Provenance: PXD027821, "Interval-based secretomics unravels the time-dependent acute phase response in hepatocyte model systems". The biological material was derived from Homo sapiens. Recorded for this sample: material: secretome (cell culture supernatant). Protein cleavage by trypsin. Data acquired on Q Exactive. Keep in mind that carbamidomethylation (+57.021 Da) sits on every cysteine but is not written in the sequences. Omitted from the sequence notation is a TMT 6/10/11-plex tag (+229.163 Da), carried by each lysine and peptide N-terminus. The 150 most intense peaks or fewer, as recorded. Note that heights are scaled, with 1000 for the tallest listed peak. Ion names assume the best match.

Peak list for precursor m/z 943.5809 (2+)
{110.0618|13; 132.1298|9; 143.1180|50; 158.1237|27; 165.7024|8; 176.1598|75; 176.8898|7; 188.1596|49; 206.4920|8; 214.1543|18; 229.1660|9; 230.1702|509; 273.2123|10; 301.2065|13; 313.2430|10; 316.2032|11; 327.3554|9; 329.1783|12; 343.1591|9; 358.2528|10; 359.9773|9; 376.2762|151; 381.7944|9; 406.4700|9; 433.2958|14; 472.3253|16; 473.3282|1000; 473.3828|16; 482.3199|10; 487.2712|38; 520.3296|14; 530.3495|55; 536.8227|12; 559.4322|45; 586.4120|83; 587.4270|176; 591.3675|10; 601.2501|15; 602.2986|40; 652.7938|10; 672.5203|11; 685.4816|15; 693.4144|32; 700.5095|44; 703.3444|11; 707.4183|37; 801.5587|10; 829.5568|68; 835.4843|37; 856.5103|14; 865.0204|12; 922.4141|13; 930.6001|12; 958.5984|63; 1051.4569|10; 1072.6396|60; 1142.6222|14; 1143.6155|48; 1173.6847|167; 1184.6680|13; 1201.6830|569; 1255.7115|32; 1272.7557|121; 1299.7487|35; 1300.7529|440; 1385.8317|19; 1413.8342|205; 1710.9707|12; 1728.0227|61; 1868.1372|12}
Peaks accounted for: 230.1702 = tag ion | 343.1591 = int(NEV) | 376.2762 = y1 | 473.3282 = y2 | 536.8227 = b5^2 | 559.4322 = a1 | 586.4120 = y3 | 587.4270 = b1 | 672.5203 = a2 | 685.4816 = y4 | 700.5095 = b2 | 707.4183 = b8^2 | 801.5587 = a3 | 829.5568 = b3 | 930.6001 = a4 | 958.5984 = b4 | 1072.6396 = b5 | 1173.6847 = a6 | 1184.6680 = b6-17 | 1201.6830 = b6 | 1272.7557 = a7 | 1300.7529 = b7 | 1385.8317 = a8 | 1413.8342 = b8
Putative IDs:
1. KLEENEVIPK, secure, 99%
Modifications: only the fixed ones
Elemental formula: C77[13C]12H151N16[15N]3O24
Calculated mass: 1885.1493 Da
Error: -1.1 ppm
Cleavages seen: 9 of 9
Measured neutral mass: 1885.147 Da
Residues the ladder does not order: none